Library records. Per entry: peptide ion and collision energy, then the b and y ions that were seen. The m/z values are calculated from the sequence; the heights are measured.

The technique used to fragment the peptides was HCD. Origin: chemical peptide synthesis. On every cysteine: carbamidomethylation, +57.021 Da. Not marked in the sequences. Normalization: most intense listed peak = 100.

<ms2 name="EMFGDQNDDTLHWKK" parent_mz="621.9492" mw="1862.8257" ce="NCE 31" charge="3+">
<mz>147.1128 261.0904 275.2078 299.6766 406.7425 461.2871 464.2560 521.7695 578.7909 598.3460 642.8202 700.3337 711.4301 728.8444 802.3786 812.4777 927.5047 1042.5316 1156.5746</mz>
<intensity>13 15 12 1 4 18 4 4 14 16 18 24 4 100 60 9 9 7 8</intensity>
<assignment>"y1" "b2" "y2" "y4^2+" "y6^2+" "y3" "y7^2+" "y8^2+" "y9^2+" "y4" "y10^2+" "y11^2+" "y5" "y12^2+" "y13^2+" "y6" "y7" "y8" "y9"</assignment>
</ms2>

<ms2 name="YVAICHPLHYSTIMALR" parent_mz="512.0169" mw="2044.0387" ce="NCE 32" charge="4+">
<mz>175.1190 245.6440 263.1390 288.2030 334.1761 359.2401 402.2217 447.8851 490.2806 533.6025 546.2764 546.2869 571.2972 594.9763 602.8290 603.3647 627.8080 627.9990 651.3553 671.3240 704.4124 719.8848 721.8479 744.3497 791.4444 799.9001 856.4422 891.9608 954.4866 954.5077 1091.5455 1091.5667 1204.6506 1301.7035</mz>
<intensity>19 4 40 8 9 40 2 3 100 13 35 35 10 43 4 36 4 7 48 7 36 20 4 2 66 56 15 8 36 36 15 15 5 20</intensity>
<assignment>"y1" "y4^2+" "b2" "y2" "b3" "y3" "y10^3+" "b11^3+" "y4" "y13^3+" "b9^2+" "y9^2+" "y14^3+" "y15^3+" "y10^2+" "y5" "b10^2+" "y16^3+" "y11^2+" "b11^2+" "y6" "y12^2+" "b12^2+" "b6" "y7" "y13^2+" "y14^2+" "y15^2+" "b8" "y8" "b9" "y9" "y10" "y11"</assignment>
</ms2>

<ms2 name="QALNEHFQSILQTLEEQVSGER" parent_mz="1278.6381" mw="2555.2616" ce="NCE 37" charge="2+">
<mz>175.1190 200.1030 313.1870 361.1830 448.2150 547.2834 675.3420 693.3315 804.3846 840.3999 933.4272 1046.5112 1147.5590 1275.6176 1388.7015 1501.7856 1588.8177 1716.8762 1863.9447</mz>
<intensity>58 19 18 21 37 20 82 34 57 31 37 25 52 37 100 38 63 48 53</intensity>
<assignment>"y1" "b2" "b3" "y3" "y4" "y5" "y6" "b6" "y7" "b7" "y8" "y9" "y10" "y11" "y12" "y13" "y14" "y15" "y16"</assignment>
</ms2>

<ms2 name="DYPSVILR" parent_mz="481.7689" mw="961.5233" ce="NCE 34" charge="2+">
<mz>175.1190 250.6814 279.0975 288.2030 294.1974 342.7238 376.1503 401.2871 424.2554 500.3555 587.3875 684.4403</mz>
<intensity>15 1 6 6 1 100 1 15 1 22 50 71</intensity>
<assignment>"y1" "y4^2+" "b2" "y2" "y5^2+" "y6^2+" "b3" "y3" "y7^2+" "y4" "y5" "y6"</assignment>
</ms2>

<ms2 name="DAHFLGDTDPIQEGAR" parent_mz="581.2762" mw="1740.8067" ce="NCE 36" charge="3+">
<mz>175.1190 187.0713 303.1775 324.1302 385.7114 432.2201 471.1987 560.2787 584.2827 641.3042 673.3628 756.3311 770.4155 972.4058</mz>
<intensity>97 31 40 77 15 42 53 100 39 26 49 15 70 41</intensity>
<assignment>"y1" "b2" "y3" "b3" "y7^2+" "y4" "b4" "y5" "b5" "b6" "y6" "b7" "y7" "b9"</assignment>
</ms2>

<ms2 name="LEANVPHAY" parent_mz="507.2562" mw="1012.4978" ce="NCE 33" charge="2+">
<mz>182.0812 243.1339 253.1183 293.6528 314.1711 350.6743 381.2007 390.1772 428.2140 487.2299 527.2824 586.2984 624.3351 700.3413 771.3784 832.4312 900.4210</mz>
<intensity>6 49 2 1 5 1 1 18 3 100 2 8 1 6 35 1 12</intensity>
<assignment>"y1" "b2" "y2" "y5^2+" "b3" "y6^2+" "b7^2+" "y3" "b4" "y4" "b5" "y5" "b6" "y6" "y7" "b8" "y8"</assignment>
</ms2>

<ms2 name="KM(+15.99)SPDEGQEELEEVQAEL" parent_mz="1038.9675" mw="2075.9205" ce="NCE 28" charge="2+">
<mz>276.1376 363.1697 460.2402 559.3086 575.2494 630.7743 695.2956 704.2920 759.8168 809.3511 873.3804 889.3720 908.8989 1018.4146 1147.4572 1260.5413 1389.5839</mz>
<intensity>12 17 28 12 11 16 40 14 100 50 31 16 47 20 25 20 15</intensity>
<assignment>"b2" "b3" "y4" "y5" "b5" "b11^2+" "b12^2+" "b6" "b13^2+" "b14^2+" "b15^2+" "b8" "b16^2+" "b9" "b10" "b11" "b12"</assignment>
</ms2>